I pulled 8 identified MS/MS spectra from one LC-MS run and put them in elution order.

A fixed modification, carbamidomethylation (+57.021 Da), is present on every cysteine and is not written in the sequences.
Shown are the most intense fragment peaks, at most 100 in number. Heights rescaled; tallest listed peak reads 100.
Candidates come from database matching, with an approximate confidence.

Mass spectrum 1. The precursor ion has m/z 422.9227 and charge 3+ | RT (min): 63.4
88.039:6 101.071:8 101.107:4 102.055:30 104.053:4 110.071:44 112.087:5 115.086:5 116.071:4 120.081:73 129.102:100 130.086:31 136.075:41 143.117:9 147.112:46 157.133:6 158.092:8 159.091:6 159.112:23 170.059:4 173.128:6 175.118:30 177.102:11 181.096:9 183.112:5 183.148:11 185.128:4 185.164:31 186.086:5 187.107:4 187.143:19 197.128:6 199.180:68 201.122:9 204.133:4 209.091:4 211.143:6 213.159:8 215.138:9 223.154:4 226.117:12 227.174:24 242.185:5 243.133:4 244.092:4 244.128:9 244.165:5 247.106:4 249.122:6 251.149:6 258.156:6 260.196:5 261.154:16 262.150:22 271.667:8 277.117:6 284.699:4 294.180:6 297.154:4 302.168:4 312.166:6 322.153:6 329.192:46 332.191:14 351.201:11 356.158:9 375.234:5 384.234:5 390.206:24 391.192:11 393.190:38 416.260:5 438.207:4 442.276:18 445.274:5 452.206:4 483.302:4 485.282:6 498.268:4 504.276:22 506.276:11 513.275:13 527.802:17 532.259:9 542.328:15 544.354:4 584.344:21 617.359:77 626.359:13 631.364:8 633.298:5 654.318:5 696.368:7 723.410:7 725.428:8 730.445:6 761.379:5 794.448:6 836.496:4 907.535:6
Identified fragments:
129.102 y1-H2O
147.112 y1
130.086 y1-NH3
185.164 a2
102.055 imm(E)
584.344 y10++
527.802 y9++
261.154 y2
542.328 y5
332.191 y3
244.128 y2-NH3
271.667 y5++
213.159 b2
725.428 b6
112.087 imm(R-NH3)
445.274 y4
101.107 imm(K)
483.302 b4
Rank 1: VLNRLEPLANK, firm
Organism: Sparus aurata | Neutral mass: 1265.746 Da

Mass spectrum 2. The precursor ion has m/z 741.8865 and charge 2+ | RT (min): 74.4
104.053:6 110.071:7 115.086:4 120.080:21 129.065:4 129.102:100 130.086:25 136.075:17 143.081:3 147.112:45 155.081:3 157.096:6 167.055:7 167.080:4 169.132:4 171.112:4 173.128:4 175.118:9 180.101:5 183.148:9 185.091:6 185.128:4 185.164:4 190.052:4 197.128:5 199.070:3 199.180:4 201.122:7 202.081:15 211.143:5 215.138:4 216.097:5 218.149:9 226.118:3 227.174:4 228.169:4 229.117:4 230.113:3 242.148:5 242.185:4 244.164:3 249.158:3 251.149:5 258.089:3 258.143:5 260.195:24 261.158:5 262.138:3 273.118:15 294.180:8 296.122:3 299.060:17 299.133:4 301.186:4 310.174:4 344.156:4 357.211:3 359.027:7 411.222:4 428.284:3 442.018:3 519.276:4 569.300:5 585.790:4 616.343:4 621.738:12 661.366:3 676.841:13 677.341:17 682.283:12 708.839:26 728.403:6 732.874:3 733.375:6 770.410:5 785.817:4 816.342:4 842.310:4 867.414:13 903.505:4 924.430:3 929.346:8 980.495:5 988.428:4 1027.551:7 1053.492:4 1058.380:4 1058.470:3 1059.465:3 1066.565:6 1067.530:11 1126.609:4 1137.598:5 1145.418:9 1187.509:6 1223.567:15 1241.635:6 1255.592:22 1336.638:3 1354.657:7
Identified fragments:
129.102 y1-H2O
147.112 y1
130.086 y1-NH3
260.195 y2
1255.592 y12
120.080 imm(F)
1223.567 b12
867.414 y8
1067.530 y10
1354.657 y13
104.053 imm(M)
733.375 parent-H2O++ isotope
980.495 y9
211.143 b2-NH3
519.276 y5
242.185 y2-H2O
228.169 b2
616.343 b6
1336.638 b13
732.874 parent-H2O++
357.211 y3-H2O
Rank 1: KVGMSISNFSGDIK, firm
Organism: Sparus aurata | Neutral mass: 1481.758 Da
Further peaks fit a co-eluting peptide: SNAAAYLQHLTYK (2+), giving b2 202.081, b3 273.118, y2 310.174, b4 344.156, y3 411.222, y5 661.366

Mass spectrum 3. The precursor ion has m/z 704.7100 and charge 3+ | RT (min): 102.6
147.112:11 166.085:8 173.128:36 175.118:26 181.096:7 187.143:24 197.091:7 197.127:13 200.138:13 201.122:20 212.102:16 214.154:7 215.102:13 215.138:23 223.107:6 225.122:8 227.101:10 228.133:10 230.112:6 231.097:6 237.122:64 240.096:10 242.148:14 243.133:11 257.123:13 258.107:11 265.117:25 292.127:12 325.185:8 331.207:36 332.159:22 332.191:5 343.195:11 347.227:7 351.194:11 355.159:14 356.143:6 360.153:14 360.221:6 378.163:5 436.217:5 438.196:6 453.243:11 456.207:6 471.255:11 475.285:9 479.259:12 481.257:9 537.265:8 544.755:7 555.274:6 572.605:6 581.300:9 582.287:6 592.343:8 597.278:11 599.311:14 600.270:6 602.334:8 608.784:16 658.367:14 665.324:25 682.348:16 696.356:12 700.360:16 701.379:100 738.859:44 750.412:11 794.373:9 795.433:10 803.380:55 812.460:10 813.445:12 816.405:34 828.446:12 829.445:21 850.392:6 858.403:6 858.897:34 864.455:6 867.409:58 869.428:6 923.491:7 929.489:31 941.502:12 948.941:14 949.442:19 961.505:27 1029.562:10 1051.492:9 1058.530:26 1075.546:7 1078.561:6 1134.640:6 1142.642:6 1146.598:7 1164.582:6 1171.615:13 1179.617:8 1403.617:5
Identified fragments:
701.379 y6
816.405 y7
929.489 y8
1058.530 y9
187.143 a2
215.138 b2
700.360 b6
682.348 b6-H2O
599.311 b5
355.159 PEQ internal
1171.615 y10
197.127 b2-H2O
941.502 b8
813.445 b7
471.255 b4
343.195 b3
351.194 y6++
147.112 y1
453.243 b4-H2O
795.433 b7-H2O
475.285 y4
581.300 b5-H2O
325.185 b3-H2O
347.227 y3
923.491 b8-H2O
456.207 PEQT internal
555.274 PEQTV internal
582.287 b5-NH3
Rank 1: TLQQQTIQIEIDPEQTVK, firm
Organism: Sparus aurata | Neutral mass: 2111.108 Da

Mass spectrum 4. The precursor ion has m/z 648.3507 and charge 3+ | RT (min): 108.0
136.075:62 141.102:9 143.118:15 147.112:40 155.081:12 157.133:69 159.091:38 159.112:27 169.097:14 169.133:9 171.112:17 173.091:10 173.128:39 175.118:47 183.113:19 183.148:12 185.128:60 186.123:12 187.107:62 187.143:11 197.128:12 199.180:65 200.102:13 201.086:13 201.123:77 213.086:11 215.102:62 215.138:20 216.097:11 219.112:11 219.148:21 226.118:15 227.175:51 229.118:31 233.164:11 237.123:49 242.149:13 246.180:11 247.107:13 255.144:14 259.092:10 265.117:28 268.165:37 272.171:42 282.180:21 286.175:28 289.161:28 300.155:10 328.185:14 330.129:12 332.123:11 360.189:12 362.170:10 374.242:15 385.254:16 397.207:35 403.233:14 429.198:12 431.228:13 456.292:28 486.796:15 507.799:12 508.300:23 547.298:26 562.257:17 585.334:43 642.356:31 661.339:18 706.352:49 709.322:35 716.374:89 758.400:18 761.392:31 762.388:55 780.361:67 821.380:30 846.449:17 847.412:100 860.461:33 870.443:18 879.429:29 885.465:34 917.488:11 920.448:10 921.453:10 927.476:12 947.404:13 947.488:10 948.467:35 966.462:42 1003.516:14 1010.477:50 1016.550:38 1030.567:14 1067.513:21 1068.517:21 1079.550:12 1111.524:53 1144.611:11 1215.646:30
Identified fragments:
201.123 b2
147.112 y1
173.128 a2
1016.550 y9
159.091 imm(W)
860.461 y7
761.392 y6
1215.646 y11
282.180 b3-H2O
183.113 b2-H2O
927.476 b9
1144.611 y10
Rank 1: LSVEEAVAQGVVGNEWKK, good
Organism: Sparus aurata | Neutral mass: 1942.030 Da

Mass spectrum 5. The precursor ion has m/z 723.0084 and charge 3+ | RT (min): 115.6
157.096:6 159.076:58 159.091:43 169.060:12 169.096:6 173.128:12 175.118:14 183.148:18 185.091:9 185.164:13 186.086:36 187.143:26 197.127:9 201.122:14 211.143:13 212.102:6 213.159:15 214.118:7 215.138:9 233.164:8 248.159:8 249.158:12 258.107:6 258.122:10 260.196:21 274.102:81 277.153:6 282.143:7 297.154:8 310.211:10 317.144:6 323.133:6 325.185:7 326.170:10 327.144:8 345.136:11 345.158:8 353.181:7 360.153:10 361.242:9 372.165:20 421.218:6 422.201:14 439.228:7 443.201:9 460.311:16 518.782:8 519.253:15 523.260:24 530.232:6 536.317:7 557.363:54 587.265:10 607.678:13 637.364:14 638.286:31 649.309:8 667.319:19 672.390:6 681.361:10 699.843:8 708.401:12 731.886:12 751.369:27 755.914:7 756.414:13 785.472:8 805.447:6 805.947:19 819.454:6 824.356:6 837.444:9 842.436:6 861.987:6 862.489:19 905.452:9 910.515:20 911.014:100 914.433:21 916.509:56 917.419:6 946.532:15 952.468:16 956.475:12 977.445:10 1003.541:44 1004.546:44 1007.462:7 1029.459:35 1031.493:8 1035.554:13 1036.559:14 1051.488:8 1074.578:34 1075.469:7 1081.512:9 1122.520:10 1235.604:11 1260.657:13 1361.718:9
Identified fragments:
1029.459 y8
638.286 y5
751.369 y6
523.260 y4
914.433 y7
667.319 b6
519.253 b5-NH3
422.201 b4-NH3
175.118 y1
649.309 b6-H2O
1007.462 b10-H2O
439.228 b4
325.185 b3
421.218 b4-H2O
Rank 1: QPVNPMPSSSLDYLDNAYR, good
Organism: Sparus aurata | Neutral mass: 2166.003 Da
Further peaks fit a co-eluting peptide: SADAPLVVRPDSGNPLDTVLK (3+), giving b2 159.076, y2 260.196, b3 274.102, b4 345.136, y4 460.311, y7 785.472

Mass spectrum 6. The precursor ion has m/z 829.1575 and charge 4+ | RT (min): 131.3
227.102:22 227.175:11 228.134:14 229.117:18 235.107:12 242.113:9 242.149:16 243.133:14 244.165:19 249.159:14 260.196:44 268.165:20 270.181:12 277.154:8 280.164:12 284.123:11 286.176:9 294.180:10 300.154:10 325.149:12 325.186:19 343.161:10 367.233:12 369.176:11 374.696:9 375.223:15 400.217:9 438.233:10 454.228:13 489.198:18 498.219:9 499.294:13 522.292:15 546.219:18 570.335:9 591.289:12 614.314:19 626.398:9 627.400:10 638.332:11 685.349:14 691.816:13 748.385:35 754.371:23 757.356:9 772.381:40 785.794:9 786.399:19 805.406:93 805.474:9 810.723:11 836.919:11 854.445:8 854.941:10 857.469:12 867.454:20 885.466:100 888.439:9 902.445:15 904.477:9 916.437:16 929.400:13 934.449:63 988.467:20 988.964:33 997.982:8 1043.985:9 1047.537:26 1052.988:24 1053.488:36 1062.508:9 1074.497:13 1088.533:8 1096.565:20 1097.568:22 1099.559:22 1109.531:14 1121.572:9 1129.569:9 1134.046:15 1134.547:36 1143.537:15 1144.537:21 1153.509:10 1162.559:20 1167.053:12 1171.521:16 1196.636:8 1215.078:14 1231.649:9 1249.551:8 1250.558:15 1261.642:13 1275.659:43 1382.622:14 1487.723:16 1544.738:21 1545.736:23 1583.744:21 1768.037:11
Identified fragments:
885.466 b9
805.406 y7
934.449 y8
260.196 y2
772.381 b8
1053.488 y19++ isotope
1134.547 b22++ isotope
748.385 y6
988.964 y18++ isotope
1047.537 y9
1052.988 y19++
754.371 b8-H2O
1545.736 y14 isotope
227.102 PE internal
1097.568 b11 isotope
1544.738 y14
1096.565 b11
268.165 b3-NH3
1162.559 y10
988.467 y18++
867.454 b9-H2O
325.186 LPN internal
614.314 b6
489.198 PEFD internal
229.117 EV internal
916.437 y8-H2O
1487.723 y13
1134.046 b22++
522.292 y4
375.223 y3
902.445 y16++
228.134 NI internal
685.349 b7
1109.531 y20++
243.133 IE internal
1215.078 y22++
454.228 PNIE internal
857.469 a9
284.123 GPE internal
836.919 y15++
300.154 IEG internal
374.696 y6++
1043.985 y19-H2O++
400.217 b4
888.439 b26+++
Rank 1: VKGDVDASLPNIEGDMKGPEVDIEGPEFDIK, firm
Organism: Sparus aurata | Neutral mass: 3312.601 Da

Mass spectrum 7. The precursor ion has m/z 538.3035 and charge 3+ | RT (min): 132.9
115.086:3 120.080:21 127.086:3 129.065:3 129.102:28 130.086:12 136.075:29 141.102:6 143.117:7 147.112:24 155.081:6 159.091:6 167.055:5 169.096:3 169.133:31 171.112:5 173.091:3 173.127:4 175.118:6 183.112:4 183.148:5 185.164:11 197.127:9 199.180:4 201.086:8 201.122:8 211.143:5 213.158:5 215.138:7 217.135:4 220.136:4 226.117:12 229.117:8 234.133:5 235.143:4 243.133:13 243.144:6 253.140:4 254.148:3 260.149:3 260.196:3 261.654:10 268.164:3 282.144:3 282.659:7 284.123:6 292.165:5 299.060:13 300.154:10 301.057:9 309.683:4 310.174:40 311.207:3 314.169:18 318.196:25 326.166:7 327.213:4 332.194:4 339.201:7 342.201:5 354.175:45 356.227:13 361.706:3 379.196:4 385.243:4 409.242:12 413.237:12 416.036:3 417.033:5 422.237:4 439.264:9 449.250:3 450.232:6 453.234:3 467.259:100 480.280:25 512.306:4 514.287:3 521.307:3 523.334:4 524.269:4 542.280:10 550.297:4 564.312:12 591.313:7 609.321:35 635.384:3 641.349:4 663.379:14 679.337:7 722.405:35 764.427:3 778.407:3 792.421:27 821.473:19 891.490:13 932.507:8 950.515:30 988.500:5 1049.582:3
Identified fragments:
467.259 b5
354.175 PGAQ internal
310.174 y2
609.321 y5
722.405 y6
169.133 PV-CO internal
950.515 y8
136.075 imm(Y)
129.102 y1-H2O
792.421 b8
480.280 y4
147.112 y1
821.473 y7
314.169 LEA internal
663.379 b7
243.133 LE internal
891.490 b9
413.237 VLEA internal
226.117 QP internal
130.086 y1-NH3
409.242 y3
564.312 b6
185.164 VL-CO internal
300.154 EAV internal
197.127 PV internal
439.264 a5
201.086 EA internal
201.122 VE-CO internal
229.117 VE internal
932.507 y8-H2O
339.201 b4
143.117 AV-CO internal
215.138 LE-CO internal
591.313 y5-H2O
450.232 b5-NH3
155.081 PG internal
211.143 b2
213.158 VL internal
342.201 EVL internal
292.165 y2-H2O
183.148 a2
171.112 AV internal
550.297 PGAQPV internal
311.207 a4
129.065 GA internal
361.706 y6++
635.384 a7
449.250 b5-H2O
127.086 PG-CO internal
282.144 EAV-H2O internal
764.427 a8
268.164 b3
173.091 EA-CO internal
1049.582 y9
Rank 1: LPGAQPVEVLEAVYK, firm
Organism: Sparus aurata | Neutral mass: 1611.889 Da

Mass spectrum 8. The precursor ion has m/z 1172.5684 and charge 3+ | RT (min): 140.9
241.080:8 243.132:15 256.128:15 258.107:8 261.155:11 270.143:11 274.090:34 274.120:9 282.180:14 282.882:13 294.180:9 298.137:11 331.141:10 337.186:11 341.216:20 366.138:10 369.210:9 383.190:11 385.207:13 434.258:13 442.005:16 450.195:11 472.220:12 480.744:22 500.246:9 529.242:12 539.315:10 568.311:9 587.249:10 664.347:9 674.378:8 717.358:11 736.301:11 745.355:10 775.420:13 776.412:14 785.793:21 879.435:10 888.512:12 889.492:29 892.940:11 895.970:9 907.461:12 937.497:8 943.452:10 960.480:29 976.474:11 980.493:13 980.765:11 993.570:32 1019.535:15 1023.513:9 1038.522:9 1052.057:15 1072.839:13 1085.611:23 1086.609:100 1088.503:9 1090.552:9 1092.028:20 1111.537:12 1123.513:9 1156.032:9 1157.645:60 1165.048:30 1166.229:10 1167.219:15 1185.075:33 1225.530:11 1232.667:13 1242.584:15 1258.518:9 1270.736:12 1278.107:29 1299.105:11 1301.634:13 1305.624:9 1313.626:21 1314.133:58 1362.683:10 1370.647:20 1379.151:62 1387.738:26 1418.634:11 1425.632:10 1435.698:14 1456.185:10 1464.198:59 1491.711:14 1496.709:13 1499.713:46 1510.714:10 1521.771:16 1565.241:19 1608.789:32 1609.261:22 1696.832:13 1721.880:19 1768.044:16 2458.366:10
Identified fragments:
1379.151 y24++
1464.198 y26++
1314.133 y23++ isotope
1499.713 y27++
1185.075 y20++
1278.107 y22++
960.480 y8
480.744 y8++
1313.626 y23++
1370.647 y24-NH3++
1092.028 y18++
341.216 LQV internal
1565.241 y28++
1242.584 y21++
1435.698 y25++
282.180 b3-H2O
1072.839 y29+++
943.452 y8-NH3
500.246 b5-H2O
274.120 MAA internal
369.210 b4-H2O
258.107 AAD internal
Rank 1: VSLSMAGIMAADSVSHTLQVQQWDGEVRQESR, good
Organism: Sparus aurata | Neutral mass: 3514.683 Da

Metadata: In terms of species, the sample is from Sparus aurata. The digestion used trypsin. The spectra were recorded on Q Exactive.